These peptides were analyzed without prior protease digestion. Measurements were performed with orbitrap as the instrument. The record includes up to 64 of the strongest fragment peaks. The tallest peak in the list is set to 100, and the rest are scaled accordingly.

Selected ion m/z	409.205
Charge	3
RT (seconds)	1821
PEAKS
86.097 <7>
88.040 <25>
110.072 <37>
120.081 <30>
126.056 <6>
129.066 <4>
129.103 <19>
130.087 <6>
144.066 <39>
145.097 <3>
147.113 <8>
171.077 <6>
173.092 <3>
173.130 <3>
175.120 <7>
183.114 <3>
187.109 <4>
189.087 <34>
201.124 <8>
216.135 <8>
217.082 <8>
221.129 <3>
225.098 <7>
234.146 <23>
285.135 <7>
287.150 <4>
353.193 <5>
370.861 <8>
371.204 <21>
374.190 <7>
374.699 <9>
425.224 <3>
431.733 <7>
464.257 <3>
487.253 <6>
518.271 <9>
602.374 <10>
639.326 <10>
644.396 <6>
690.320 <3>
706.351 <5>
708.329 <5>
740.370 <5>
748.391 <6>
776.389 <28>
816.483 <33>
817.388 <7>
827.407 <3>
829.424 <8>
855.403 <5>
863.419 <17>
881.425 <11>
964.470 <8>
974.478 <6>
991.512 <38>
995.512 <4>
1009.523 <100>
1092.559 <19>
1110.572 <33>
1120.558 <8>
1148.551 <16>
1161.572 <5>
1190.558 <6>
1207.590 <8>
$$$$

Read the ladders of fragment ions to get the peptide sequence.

Taking the precursor at m/z 409.205 with its charge of 3+, we get a neutral mass of 1224.593 Da.

y ladder, read from the C-terminal end, beginning with water plus a proton (19.018):
y1 147.113: +128.095 = K
y2 234.146: +87.033 = S
y3 371.204: +137.058 = H
y4 518.271: +147.067 = F
y6 706.351: +188.080 = a mass that would fit G + M, or S + T
y8 1009.523: +303.172 = a mass that would fit F + R
y9 1110.572: +101.049 = T
MH+ exceeds the last y ion by 115.03, corresponding to D

From a start of one proton (1.007), the b ions read from the N-terminal end:
b2 217.082: +216.075 = a mass that would fit C + L/I, or D + T, or E + S
b 708.329: +491.247 = a gap, left open
b 855.403: +147.074 = F
The gap from the last b ion to the whole peptide (MH+, less water) is 352.19, which corresponds to a gap, left open

These singly charged ions give only part of the sequence: DT[303.172][188.080]FHSK.

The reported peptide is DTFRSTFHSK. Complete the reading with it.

303.172 Da is FR, whose residues add up to 303.170.
188.080 Da is ST, whose residues add up to 188.080.
Calculated mass 1224.589 Da; observed 1224.593 Da.

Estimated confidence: near certain, 99%
Assigned peaks: 88.040 -> a1 | 110.072 -> immonium H | 120.081 -> immonium F | 129.103 -> y1-H2O | 130.087 -> y1-NH3 | 147.113 -> y1 | 189.087 -> a2 | 216.135 -> y2-H2O | 217.082 -> b2 | 225.098 -> internal-HS | 234.146 -> y2 | 285.135 -> internal-FH | 353.193 -> y3-H2O | 370.861 -> y9+++ | 371.204 -> y3 | 431.733 -> y7++ | 518.271 -> y4 | 690.320 -> b6-H2O | 706.351 -> y6 | 708.329 -> b6 | 827.407 -> a7 | 855.403 -> b7 | 991.512 -> y8-H2O | 1009.523 -> y8 | 1092.559 -> y9-H2O | 1110.572 -> y9